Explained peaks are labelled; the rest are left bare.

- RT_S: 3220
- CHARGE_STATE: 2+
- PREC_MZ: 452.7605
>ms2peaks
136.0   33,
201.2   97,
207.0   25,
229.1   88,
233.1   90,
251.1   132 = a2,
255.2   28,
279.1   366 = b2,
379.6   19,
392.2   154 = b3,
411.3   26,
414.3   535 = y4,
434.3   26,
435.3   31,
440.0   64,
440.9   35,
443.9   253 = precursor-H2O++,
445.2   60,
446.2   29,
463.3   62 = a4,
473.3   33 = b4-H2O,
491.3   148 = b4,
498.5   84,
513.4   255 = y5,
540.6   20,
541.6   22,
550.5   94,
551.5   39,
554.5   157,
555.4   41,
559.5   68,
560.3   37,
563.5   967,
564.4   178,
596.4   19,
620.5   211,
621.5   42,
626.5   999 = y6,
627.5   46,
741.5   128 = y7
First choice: YDLVPGLK [almost certain, 99%]
Formula: C43H69N9O12
Calculated monoisotopic mass: 903.5066 Da
Bonds covered: 4 of 7
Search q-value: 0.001
Protein: Aminotransferase (aspC, Q18CJ7)
Precursor neutral mass: 903.506 Da

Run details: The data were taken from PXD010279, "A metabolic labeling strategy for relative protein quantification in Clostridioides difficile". The material is from Clostridioides difficile 630. Sample details: strain: 630Δerm; material: cells; extract: cytosolic protein fraction; medium: brain heart infusion (BHI) complex medium; time: late exponential phase; internal standard: 15N-labelled cells grown on 15N-CDCM. Cleavage enzyme: trypsin. The instrument in this experiment was LTQ Orbitrap Velos; ions were fragmented by CID. Fragment masses are of low resolution, good to about 0.5 m/z.